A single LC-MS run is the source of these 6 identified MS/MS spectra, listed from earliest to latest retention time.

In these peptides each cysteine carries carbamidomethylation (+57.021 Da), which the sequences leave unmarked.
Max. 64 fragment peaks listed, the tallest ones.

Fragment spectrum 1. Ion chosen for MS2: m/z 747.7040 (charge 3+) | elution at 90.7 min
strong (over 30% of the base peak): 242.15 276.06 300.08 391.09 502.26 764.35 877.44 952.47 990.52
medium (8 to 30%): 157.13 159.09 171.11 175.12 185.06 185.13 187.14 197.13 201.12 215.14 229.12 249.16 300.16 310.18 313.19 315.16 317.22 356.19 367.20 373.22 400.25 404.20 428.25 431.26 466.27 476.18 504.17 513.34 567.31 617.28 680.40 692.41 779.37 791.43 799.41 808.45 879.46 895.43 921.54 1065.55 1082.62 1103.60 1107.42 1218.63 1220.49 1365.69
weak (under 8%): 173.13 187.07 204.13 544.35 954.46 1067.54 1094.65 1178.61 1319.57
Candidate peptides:
1. LADNYDHYNNVIQITVGYK selected as M+1: 99%
Elemental formula: C101H150N26O32
Calculated mass: 2239.0909 Da
Matched intensity: 16%
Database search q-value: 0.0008
Assignments: 157.13 a2; 185.13 b2; 300.16 b3; 310.18 y2; 367.20 y3; 466.27 y4; 567.31 y5; 680.40 y6; 791.43 y7-NH3; 808.45 y7; 921.54 y8; 1220.49 b10; 1319.57 b11

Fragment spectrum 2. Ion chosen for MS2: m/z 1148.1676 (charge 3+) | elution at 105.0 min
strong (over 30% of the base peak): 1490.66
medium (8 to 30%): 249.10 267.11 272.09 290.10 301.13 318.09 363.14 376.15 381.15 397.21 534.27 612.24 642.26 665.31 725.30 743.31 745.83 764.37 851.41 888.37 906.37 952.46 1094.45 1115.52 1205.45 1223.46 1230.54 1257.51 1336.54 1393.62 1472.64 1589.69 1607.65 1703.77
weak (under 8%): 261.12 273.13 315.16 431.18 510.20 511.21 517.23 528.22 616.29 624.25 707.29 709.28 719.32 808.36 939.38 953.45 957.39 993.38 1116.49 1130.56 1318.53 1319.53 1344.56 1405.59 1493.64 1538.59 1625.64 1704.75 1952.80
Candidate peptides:
1. EHNFNTYSDDISDSLNVPYDYTSVMHYSK selected as M+1: 98%
Elemental formula: C151H213N37O54S
Calculated mass: 3440.4779 Da
Matched intensity: 83%
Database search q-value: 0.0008
Assignments: 249.10 b2-H2O; 261.12 internal PY; 267.11 b2; 272.09 internal SDS-H2O; 273.13 internal HY-CO; 290.10 internal SDS; 301.13 internal HY; 315.16 internal SLN; 318.09 internal SDD; 363.14 b3-H2O; 376.15 internal PYD; 381.15 b3; 397.21 y3; 431.18 internal SDDI; 510.20 b4-H2O; 517.23 y4-NH3; 528.22 b4; 534.27 y4; 612.24 b10++; 624.25 b5-H2O; 642.26 b5; 665.31 y5; 725.30 b6-H2O; 743.31 b6; 745.83 y12++; 764.37 y6; 851.41 y7; 888.37 b7-H2O; 906.37 b7; 952.46 y8; 1115.52 y9; 1205.45 b10-H2O; 1223.46 b10; 1230.54 y10; 1318.53 b11-H2O; 1319.53 b11-NH3; 1336.54 b11; 1393.62 y11; 1472.64 y12-H2O; 1490.66 y12; 1538.59 b13; 1625.64 b14; 1703.77 y14

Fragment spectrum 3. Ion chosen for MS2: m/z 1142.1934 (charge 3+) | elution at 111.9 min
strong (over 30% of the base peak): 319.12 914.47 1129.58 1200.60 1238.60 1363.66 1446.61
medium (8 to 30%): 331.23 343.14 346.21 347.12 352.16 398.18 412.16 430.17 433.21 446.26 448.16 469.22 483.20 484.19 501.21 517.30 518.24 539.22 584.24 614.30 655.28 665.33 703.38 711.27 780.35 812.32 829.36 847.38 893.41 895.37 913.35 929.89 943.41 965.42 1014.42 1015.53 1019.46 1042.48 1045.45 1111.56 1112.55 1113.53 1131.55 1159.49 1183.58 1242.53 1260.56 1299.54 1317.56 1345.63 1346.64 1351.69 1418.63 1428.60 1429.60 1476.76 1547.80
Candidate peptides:
1. FGLDTTTGDHNTGEPNMSALYANTPNWADALK selected as M+2: 98%
Elemental formula: C148H220N40O52S
Calculated mass: 3421.5521 Da
Matched intensity: 64%
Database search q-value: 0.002
Assignments: 331.23 y3; 343.14 internal PNM; 398.18 internal PNW; 430.17 internal PNMS; 433.21 b4; 446.26 y4; 469.22 internal PNWA; 501.21 internal PNMSA; 517.30 y5; 584.24 internal PNWAD; 614.30 internal PNMSAL; 655.28 internal PNWADA; 703.38 y6; 829.36 b16++; 914.47 y8; 929.89 b18-NH3++; 1015.53 y9; 1045.45 b10; 1111.56 y10-H2O; 1112.55 y10-NH3; 1129.58 y10; 1159.49 b11; 1183.58 y11-NH3; 1200.60 y11; 1242.53 b12-H2O; 1260.56 b12; 1299.54 b13-H2O; 1317.56 b13; 1345.63 y12-H2O; 1346.64 y12-NH3; 1363.66 y12; 1418.63 a14; 1428.60 b14-H2O; 1429.60 b14-NH3; 1446.61 b14; 1476.76 y13; 1547.80 y14

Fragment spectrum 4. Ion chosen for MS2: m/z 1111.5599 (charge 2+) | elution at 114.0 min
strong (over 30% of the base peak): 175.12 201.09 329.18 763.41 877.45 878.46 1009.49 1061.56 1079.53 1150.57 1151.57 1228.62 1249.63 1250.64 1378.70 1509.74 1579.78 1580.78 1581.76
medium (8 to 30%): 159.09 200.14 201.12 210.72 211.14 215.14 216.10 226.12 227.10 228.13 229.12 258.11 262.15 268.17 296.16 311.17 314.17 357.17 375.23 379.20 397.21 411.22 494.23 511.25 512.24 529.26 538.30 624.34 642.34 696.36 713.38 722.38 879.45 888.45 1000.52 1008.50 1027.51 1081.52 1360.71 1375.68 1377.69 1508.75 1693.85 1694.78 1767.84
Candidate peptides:
1. EAITNIAMQVAAMNPQYISR selected as M+1: 99%
Elemental formula: C95H157N27O30S2
Calculated mass: 2220.1031 Da
Matched intensity: 61%
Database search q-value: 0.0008
Assignments: 175.12 y1; 201.09 b2; 262.15 y2; 296.16 b3-H2O; 311.17 internal ITN-H2O; 314.17 b3; 329.18 internal ITN; 375.23 y3; 397.21 b4-H2O; 511.25 b5-H2O; 512.24 b5-NH3; 529.26 b5; 538.30 y4; 624.34 b6-H2O; 642.34 b6; 696.36 b7-NH3; 713.38 b7; 763.41 y6; 877.45 y7; 878.46 y7 13C; 1008.50 y8; 1079.53 y9; 1150.57 y10; 1151.57 y10 13C; 1249.63 y11; 1250.64 y11 13C; 1377.69 y12; 1378.70 y12 13C; 1508.75 y13; 1509.74 y13 13C; 1579.78 y14; 1580.78 y14 13C

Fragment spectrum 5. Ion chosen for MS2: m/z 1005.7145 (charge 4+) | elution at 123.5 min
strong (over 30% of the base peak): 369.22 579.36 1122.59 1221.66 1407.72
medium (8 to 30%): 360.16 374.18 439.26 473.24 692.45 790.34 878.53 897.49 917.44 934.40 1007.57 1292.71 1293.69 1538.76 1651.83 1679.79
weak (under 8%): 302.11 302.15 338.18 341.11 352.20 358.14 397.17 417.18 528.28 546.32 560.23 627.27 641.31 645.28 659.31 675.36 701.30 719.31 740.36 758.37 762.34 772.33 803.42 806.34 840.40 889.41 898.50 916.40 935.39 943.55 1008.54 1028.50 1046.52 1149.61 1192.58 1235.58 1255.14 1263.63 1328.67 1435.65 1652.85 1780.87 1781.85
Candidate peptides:
1. VSSDCSVAQPIIDMAGYWDAATPFGDAFQNGAEGQITK selected as M+2: 90%
Elemental formula: C175H261N45O60S2
Calculated mass: 4016.8197 Da
Matched intensity: 11%
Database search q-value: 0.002
Assignments: 338.18 y6++; 546.32 y5; 675.36 y6; 803.42 y8; 806.34 b8; 840.40 y16++; 917.44 y18-H2O++; 934.40 b9; 1028.50 y10-NH3; 1192.58 y11; 1263.63 y12; 1435.65 y14; 1679.79 y16

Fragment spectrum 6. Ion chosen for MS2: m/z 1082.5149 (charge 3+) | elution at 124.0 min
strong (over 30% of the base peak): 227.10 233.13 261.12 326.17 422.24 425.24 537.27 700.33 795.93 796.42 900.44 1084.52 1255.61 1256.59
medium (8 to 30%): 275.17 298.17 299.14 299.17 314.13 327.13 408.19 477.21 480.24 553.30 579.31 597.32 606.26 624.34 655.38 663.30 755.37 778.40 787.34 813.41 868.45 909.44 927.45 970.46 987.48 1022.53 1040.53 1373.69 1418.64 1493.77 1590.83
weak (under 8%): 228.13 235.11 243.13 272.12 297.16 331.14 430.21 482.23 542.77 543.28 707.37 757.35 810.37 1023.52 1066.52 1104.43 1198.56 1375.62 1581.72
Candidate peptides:
1. TAPEVVQAMLPYFSEYYGNPSSIYDFAGK selected as M+1: 99%
Elemental formula: C151H214N32O46S
Calculated mass: 3243.5111 Da
Matched intensity: 74%
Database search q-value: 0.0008
Assignments: 227.10 internal PE; 228.13 internal VQ; 233.13 internal PY-CO; 235.11 internal FS; 261.12 internal PY; 272.12 internal PSS; 275.17 y3; 299.14 internal YY-CO; 299.17 internal VQA; 326.17 internal PEV; 327.13 internal YY; 408.19 internal PYF; 422.24 y4; 425.24 internal PEVV; 430.21 internal VQAM; 480.24 b5-H2O; 537.27 y5; 542.77 y10++; 553.30 internal PEVVQ; 579.31 b6-H2O; 597.32 b6; 663.30 internal PSSIYD; 700.33 y6; 707.37 b7-H2O; 778.40 b8-H2O; 796.42 b8; 813.41 y7; 900.44 y8; 909.44 b9-H2O; 927.45 b9; 970.46 y9-NH3; 987.48 y9; 1022.53 b10-H2O; 1023.52 b10-NH3; 1040.53 b10; 1066.52 y10-H2O; 1084.52 y10; 1198.56 y11; 1255.61 y12; 1418.64 y13; 1581.72 y14

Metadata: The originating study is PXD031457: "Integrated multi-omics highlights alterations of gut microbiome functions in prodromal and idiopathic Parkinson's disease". Multi-omics study (metagenomics, metatranscriptomics, metabolomics and metaproteomics) of fecal microbiomes from people with Parkinson's disease, people with idiopathic REM sleep behaviour disorder (a prodrome of Parkinson's disease) and healthy controls. These runs are label-free metaproteomics of stool samples, aimed at functional differences of the gut microbiome between the groups. The sample: organism: human gut metagenome; material: feces. Protease: trypsin. Instrument for these spectra: Q Exactive HF.